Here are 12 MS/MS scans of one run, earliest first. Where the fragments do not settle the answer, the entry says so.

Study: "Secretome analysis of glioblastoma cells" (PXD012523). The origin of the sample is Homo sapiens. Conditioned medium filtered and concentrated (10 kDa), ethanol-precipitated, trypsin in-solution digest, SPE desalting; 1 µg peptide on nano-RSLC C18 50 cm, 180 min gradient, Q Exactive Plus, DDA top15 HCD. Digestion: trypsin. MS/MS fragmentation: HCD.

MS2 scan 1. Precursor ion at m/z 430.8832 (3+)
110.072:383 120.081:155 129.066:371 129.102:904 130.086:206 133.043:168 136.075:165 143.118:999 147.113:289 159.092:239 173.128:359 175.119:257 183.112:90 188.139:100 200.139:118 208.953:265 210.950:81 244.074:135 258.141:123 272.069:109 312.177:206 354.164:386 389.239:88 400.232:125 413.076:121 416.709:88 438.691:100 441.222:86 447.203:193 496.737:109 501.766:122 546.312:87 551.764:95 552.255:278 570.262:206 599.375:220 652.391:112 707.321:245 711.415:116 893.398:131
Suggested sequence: [Carbamidomethyl]-IQVWHEEHR 75%
Neutral mass: 1289.628 Da
Ion assignments: {"143.118": "a1", "354.164": "y5++", "110.072": "H immonium", "552.255": "y4-H2O", "175.119": "y1", "707.321": "y5", "159.092": "W immonium", "312.177": "y2", "570.262": "y4", "447.203": "y6++", "893.398": "y6", "496.737": "y7++", "438.691": "y6-NH3++", "551.764": "y8-H2O++", "416.709": "b6-H2O++", "441.222": "y3"}

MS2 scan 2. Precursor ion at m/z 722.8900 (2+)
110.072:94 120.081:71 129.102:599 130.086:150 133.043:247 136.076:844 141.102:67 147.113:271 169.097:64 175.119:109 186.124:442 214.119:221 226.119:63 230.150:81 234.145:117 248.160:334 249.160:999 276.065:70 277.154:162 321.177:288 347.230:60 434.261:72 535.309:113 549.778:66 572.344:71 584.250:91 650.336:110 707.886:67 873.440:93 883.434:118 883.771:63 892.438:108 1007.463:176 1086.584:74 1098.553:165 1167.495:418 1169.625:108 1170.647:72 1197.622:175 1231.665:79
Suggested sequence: [Carbamidomethyl]-GVC[Carbamidomethyl]VRPFPGAVTK 35%
Neutral mass: 1443.765 Da
Ion assignments: {"129.102": "y1-H2O", "186.124": "a2", "248.160": "y2", "147.113": "y1", "133.043": "C(cam) immonium", "214.119": "b2", "1197.622": "b11", "1098.553": "b10", "130.086": "y1-NH3", "1169.625": "a11", "873.440": "b7", "230.150": "y2-H2O", "1231.665": "y11", "120.081": "F immonium", "572.344": "y6", "549.778": "b10++", "226.119": "internal PGA", "347.230": "y3"}

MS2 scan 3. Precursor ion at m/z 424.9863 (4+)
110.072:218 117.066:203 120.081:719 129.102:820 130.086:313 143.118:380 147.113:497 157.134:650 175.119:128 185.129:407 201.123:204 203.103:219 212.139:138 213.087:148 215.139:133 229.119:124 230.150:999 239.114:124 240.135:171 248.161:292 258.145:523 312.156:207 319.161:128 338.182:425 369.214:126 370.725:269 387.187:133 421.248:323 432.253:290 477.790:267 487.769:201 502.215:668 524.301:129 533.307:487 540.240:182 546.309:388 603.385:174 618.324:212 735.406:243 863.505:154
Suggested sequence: [Carbamidomethyl]-SLEDLQLTHNKITK 75%
Neutral mass: 1695.916 Da
Ion assignments: {"230.150": "a2", "129.102": "y1-H2O", "502.215": "b4", "258.145": "b2", "147.113": "y1", "533.307": "y9-NH3++", "421.248": "y7++", "130.086": "y1-NH3", "248.161": "y2", "370.725": "y6++", "477.790": "y8++", "110.072": "H immonium", "201.123": "internal DL-CO", "117.066": "a1", "603.385": "y5", "240.135": "b2-H2O", "215.139": "internal LT", "387.187": "b3", "239.114": "internal TH", "229.119": "internal DL"}

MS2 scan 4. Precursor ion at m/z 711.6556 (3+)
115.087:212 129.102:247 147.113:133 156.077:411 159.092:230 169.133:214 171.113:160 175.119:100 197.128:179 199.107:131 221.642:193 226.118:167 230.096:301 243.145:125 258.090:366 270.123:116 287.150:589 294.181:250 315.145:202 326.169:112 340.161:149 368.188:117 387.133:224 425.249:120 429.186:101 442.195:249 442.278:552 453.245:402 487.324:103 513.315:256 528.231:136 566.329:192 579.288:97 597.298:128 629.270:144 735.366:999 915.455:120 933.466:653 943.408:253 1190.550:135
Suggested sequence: [Carbamidomethyl]-AWNKPC[Carbamidomethyl]EPC[Carbamidomethyl]PTPGTADFK 35%
Neutral mass: 2131.945 Da
Ion assignments: {"735.366": "y7", "933.466": "y9", "287.150": "a2", "943.408": "b7", "294.181": "y2", "442.195": "internal PGTAD", "129.102": "y1-H2O", "159.092": "W immonium", "387.133": "internal PC[Carbamidomethyl]E", "315.145": "b2", "1190.550": "y11", "147.113": "y1", "915.455": "y9-H2O", "368.188": "y7++", "429.186": "b3"}

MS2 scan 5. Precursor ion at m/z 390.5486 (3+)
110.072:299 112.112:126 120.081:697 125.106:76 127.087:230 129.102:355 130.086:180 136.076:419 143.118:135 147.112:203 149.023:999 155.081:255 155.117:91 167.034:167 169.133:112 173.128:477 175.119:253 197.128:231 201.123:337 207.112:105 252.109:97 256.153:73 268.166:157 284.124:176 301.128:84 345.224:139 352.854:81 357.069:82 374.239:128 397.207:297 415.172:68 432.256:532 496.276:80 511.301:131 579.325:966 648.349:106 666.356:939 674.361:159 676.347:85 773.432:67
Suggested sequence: [Delta:H(2)C(2)]-IGAEVYHNLK 85%
PTMs: an acetaldehyde adduct on the N-terminus
Theoretical neutral mass: 1168.6241 Da
Error: -0.1 ppm
Neutral mass: 1168.624 Da
Ion assignments: {"136.076": "Y immonium", "129.102": "y1-H2O", "110.072": "H immonium", "397.207": "b4", "197.128": "b2", "147.112": "y1", "130.086": "y1-NH3", "674.361": "y5", "268.166": "b3", "511.301": "y4", "374.239": "y3", "112.112": "a1", "169.133": "a2", "496.276": "b5", "256.153": "y4++", "415.172": "internal YHN", "773.432": "y6"}

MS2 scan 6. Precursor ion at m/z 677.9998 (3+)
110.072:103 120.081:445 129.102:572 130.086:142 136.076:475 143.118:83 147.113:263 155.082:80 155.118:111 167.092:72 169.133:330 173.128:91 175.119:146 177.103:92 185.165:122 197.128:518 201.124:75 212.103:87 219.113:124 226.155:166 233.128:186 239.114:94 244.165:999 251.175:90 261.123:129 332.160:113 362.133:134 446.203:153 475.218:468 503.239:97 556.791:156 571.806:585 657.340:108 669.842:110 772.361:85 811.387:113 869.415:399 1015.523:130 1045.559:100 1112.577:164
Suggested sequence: [Delta:H(2)C(2)]-LGYDPYANPPNYGKPDPK 40%
Neutral mass: 2030.978 Da
Ion assignments: {"244.165": "y2", "129.102": "y1-H2O", "197.128": "b2", "136.076": "Y immonium", "475.218": "b4", "169.133": "a2", "147.113": "y1", "233.128": "internal PY-CO", "226.155": "y2-H2O", "1112.577": "y10", "556.791": "y10++", "446.203": "internal PYAN", "130.086": "y1-NH3", "1015.523": "y9", "261.123": "internal PY", "332.160": "internal PYA", "657.340": "internal PPNYGK", "212.103": "internal NP"}

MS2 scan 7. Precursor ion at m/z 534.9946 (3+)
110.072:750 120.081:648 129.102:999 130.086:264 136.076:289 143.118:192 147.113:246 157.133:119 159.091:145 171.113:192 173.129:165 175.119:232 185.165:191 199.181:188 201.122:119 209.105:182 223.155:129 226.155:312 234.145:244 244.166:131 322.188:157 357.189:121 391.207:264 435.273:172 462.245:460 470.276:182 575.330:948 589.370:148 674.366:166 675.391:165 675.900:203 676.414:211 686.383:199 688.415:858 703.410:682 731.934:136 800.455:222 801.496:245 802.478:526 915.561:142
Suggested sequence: [Delta:H(2)C(2)]-NLHALILVNNKISK 85%
PTMs: an acetaldehyde adduct on the N-terminus
Theoretical neutral mass: 1601.9617 Da
Error: +0.2 ppm
Neutral mass: 1601.962 Da
Ion assignments: {"129.102": "y1-H2O", "575.330": "b5", "688.415": "b6", "110.072": "H immonium", "703.410": "y6", "802.478": "y7", "462.245": "b4", "226.155": "a2", "391.207": "b3", "130.086": "y1-NH3", "147.113": "y1", "801.496": "b7", "234.145": "y2", "676.414": "b12-H2O++", "686.383": "y6-NH3", "209.105": "internal HA", "435.273": "internal LHAL", "173.129": "internal IS-CO", "322.188": "internal LHA", "589.370": "y5", "915.561": "y8", "357.189": "internal NNK", "201.122": "internal IS"}

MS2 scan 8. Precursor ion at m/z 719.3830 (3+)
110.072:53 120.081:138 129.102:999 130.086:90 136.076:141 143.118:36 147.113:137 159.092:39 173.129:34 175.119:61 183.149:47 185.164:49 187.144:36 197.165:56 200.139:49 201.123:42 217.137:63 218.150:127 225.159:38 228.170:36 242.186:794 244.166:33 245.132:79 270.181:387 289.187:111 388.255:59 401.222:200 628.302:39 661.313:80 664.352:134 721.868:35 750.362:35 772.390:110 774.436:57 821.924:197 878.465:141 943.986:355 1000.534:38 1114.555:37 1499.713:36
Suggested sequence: [Carbamidomethyl]-VIMIVTDGRPQDSVAEVAAK 85%
PTMs: carbamidomethylation on the N-terminus
Theoretical neutral mass: 2155.1307 Da
Error: -1.6 ppm
Neutral mass: 2155.127 Da
Ion assignments: {"129.102": "a1", "242.186": "a2", "270.181": "b2", "943.986": "y18++", "401.222": "b3", "821.924": "y16++", "878.465": "y17++", "147.113": "y1", "664.352": "y13++", "218.150": "y2", "289.187": "y3", "772.390": "y15++", "130.086": "y1-NH3", "245.132": "internal IM", "217.137": "internal IM-CO", "388.255": "y4", "774.436": "y8", "200.139": "y2-H2O", "201.123": "y2-NH3", "1000.534": "y19++", "721.868": "y14++"}

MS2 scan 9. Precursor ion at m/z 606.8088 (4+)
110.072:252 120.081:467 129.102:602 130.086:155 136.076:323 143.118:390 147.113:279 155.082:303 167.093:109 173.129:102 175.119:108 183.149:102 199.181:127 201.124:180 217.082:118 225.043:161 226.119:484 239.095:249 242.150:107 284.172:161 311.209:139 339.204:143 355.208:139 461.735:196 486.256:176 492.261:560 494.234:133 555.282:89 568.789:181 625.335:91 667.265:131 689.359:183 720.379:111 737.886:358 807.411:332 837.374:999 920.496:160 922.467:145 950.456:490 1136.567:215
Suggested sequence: [Carbamidomethyl]-AVEHLDDLPGALSELSDLHAHK 35%; alternatively AVEH[Carbamidomethyl]LDDLPGALSELSDLHAHK 35%
The site of the modification is ambiguous.
Neutral mass: 2423.206 Da
Ion assignments (first sequence): {"837.374": "b7", "129.102": "y1-H2O", "950.456": "b8", "226.119": "internal PGA", "737.886": "y14++", "807.411": "y7", "155.082": "internal PG", "147.113": "y1", "110.072": "H immonium", "1136.567": "y10", "689.359": "y13++", "568.789": "y10++", "201.124": "internal LS", "284.172": "y2", "920.496": "y8", "130.086": "y1-NH3", "922.467": "a8", "339.204": "internal LPGA", "355.208": "y3", "494.234": "b4", "217.082": "internal SE", "720.379": "y6", "242.150": "internal GAL", "173.129": "internal LS-CO", "625.335": "y11++"}

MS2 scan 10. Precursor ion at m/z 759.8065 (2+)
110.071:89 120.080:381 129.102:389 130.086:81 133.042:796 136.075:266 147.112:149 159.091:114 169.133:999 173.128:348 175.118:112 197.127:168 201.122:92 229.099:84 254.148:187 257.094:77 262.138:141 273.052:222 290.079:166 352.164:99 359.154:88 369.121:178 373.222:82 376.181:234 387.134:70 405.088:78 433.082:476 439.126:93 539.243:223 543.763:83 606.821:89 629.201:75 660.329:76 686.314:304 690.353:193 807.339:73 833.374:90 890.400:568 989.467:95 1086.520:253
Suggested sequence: C[Pyro-carbamidomethyl]EC[Carbamidomethyl]PVGFFYNDK 75%
Neutral mass: 1517.598 Da
Ion assignments: {"169.133": "internal PV-CO", "133.042": "C(cam) immonium", "890.400": "y7", "433.082": "b3", "129.102": "y1-H2O", "120.080": "F immonium", "686.314": "y5", "136.075": "Y immonium", "1086.520": "y9", "376.181": "y3", "539.243": "y4", "273.052": "b2", "254.148": "internal PVG", "369.121": "internal EC[Carbamidomethyl]P-H2O", "197.127": "internal PV", "290.079": "internal EC[Carbamidomethyl]", "147.112": "y1", "262.138": "y2", "352.164": "internal GFF", "989.467": "y8", "833.374": "y6", "359.154": "y3-NH3", "543.763": "y9++", "130.086": "y1-NH3", "405.088": "a3", "629.201": "b5", "387.134": "internal EC[Carbamidomethyl]P"}

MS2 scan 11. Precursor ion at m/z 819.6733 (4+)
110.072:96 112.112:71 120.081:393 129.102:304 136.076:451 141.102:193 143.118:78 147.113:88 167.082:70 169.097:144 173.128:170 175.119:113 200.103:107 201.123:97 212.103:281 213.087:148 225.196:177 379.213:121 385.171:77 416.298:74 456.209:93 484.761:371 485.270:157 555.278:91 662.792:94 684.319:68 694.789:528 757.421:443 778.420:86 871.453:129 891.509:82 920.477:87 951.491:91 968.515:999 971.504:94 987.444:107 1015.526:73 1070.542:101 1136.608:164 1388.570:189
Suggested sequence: APSAEVEMTAYVILAH[Carbamidomethyl]VTAQPAPNPEDLKR 30%
Neutral mass: 3274.664 Da
Ion assignments: {"968.515": "y8", "136.076": "Y immonium", "757.421": "y6", "484.761": "y8++", "212.103": "internal PN", "141.102": "a2", "173.128": "internal VT-CO", "1136.608": "y10", "169.097": "b2", "379.213": "y6++", "175.119": "y1", "987.444": "b10", "200.103": "internal AQ", "1070.542": "b20++", "201.123": "internal VT", "110.072": "H immonium", "456.209": "b5", "555.278": "b6", "951.491": "y8-NH3", "920.477": "b17++", "385.171": "internal PSAE", "416.298": "y3", "684.319": "b7"}

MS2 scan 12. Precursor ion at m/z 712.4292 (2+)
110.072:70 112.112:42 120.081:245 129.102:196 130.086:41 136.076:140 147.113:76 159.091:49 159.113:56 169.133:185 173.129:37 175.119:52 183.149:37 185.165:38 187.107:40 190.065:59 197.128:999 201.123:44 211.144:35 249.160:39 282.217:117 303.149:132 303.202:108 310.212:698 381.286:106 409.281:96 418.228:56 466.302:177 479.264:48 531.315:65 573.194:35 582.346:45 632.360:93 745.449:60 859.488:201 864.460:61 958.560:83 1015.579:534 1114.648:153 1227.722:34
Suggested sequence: [Delta:H(2)C(2)]-LGLVGVNLTLDGVK 90%
PTMs: an acetaldehyde adduct on the N-terminus
Theoretical neutral mass: 1422.8446 Da
Error: -0.5 ppm
Neutral mass: 1422.844 Da
Ion assignments: {"197.128": "b2", "310.212": "b3", "1015.579": "y10", "859.488": "y8", "129.102": "y1-H2O", "169.133": "a2", "466.302": "b5", "1114.648": "y11", "282.217": "a3", "303.202": "y3", "381.286": "a4", "409.281": "b4", "632.360": "y6", "958.560": "y9", "147.113": "y1", "531.315": "y5", "745.449": "y7", "418.228": "y4", "112.112": "a1", "130.086": "y1-NH3", "1227.722": "y12"}